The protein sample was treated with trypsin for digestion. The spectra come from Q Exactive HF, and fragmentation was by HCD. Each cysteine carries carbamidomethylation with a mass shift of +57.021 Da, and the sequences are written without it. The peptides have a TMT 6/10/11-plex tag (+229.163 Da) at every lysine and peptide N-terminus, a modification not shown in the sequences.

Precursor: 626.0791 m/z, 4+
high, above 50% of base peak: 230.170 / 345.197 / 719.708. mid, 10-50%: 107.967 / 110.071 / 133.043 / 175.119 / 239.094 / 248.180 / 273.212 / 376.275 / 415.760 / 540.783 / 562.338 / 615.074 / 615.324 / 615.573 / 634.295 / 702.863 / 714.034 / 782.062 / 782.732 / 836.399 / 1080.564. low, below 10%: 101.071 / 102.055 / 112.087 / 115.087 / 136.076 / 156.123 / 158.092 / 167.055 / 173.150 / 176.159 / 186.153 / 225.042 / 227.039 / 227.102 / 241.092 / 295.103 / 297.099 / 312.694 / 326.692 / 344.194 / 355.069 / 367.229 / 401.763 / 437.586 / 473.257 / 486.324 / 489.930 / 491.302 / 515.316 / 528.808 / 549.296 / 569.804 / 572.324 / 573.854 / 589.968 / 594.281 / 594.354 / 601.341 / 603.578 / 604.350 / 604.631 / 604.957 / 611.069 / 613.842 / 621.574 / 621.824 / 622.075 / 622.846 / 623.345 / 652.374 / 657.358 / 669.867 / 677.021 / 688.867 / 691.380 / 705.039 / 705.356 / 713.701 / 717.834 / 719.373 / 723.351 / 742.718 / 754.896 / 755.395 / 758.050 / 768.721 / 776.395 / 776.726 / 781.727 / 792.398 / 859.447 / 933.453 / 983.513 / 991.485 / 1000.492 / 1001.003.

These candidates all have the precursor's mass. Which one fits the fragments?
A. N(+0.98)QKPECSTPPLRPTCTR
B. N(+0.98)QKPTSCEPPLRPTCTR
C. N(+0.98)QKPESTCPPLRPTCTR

Pick C, N(+0.98)QKPESTCPPLRPTCTR. A count of matched b and y ions gives 15 for A, 13 for B and 17 for C.

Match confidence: high
Peak labels: 101.071 Imm-Q, 102.055 Imm-E, 112.087 Imm-R-NH3, 133.043 Imm-C(cam), 158.092 y1-NH3, 175.119 y1, 230.170 tag ion, 345.197 b1, 415.760 b3 2+, 473.257 b2, 528.808 b5 2+, 540.783 y9-NH3 2+, 549.296 y9 2+, 572.324 b6 2+, 613.842 b7-H2O 2+, 621.574 precursor-H2O 4+, 621.824 precursor-NH3 4+, 622.075 precursor-NH3 4+ 13C, 622.846 b7 2+, 623.345 b12 3+, 634.295 y5, 677.021 y15 3+, 702.863 b8 2+, 719.708 y16 3+, 723.351 y12 2+, 742.718 b15 3+, 776.395 b16 3+, 776.726 b16 3+ 13C, 836.399 y14 2+, 983.513 y8-NH3, 1080.564 y9-NH3